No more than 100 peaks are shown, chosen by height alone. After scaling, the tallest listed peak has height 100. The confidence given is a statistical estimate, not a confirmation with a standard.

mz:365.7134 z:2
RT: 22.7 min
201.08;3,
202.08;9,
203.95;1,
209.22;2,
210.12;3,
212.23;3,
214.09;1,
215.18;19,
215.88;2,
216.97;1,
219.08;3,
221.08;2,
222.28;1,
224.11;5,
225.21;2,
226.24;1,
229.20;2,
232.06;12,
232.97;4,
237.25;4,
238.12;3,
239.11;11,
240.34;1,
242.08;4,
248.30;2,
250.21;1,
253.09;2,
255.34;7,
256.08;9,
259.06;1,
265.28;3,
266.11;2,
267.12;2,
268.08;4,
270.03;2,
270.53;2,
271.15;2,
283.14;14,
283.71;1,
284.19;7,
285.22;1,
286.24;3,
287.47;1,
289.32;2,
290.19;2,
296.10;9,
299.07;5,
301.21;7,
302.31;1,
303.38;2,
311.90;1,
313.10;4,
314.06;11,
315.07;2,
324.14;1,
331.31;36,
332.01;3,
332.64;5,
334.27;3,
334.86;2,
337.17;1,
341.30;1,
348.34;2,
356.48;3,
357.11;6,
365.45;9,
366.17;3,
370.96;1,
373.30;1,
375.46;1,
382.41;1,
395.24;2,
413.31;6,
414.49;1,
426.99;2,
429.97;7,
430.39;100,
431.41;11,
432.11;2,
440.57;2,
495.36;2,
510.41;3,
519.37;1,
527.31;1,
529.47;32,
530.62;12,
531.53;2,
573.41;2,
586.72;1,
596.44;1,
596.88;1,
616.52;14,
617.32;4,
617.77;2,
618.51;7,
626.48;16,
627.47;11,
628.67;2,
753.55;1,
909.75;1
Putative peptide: NSVVVGR
Confidence: 0.99
Elemental formula: C30H55N11O10; Calculated mass: 729.4133 Da; Bonds covered: 5 of 6; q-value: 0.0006
Assignments: 202.08 b2, 215.18 y2-NH3, 232.06 y2, 283.14 b3-H2O, 301.21 b3, 331.31 y3, 413.31 y4-NH3, 414.49 y4-NH3 13C, 430.39 y4, 431.41 y4 13C, 529.47 y5, 530.62 y5 13C, 616.52 y6

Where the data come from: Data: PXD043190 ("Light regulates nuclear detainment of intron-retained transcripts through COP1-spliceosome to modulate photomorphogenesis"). The sample under study is from Arabidopsis thaliana. The sample: genotype: DCS4 overexpression (Flag tag); treatment: immunoprecipitation bait DCS4 (Flag tag). Enzymatic digestion was performed using trypsin. Instrument: Orbitrap Fusion, HCD. Expect fragment mass errors of up to 0.5 m/z.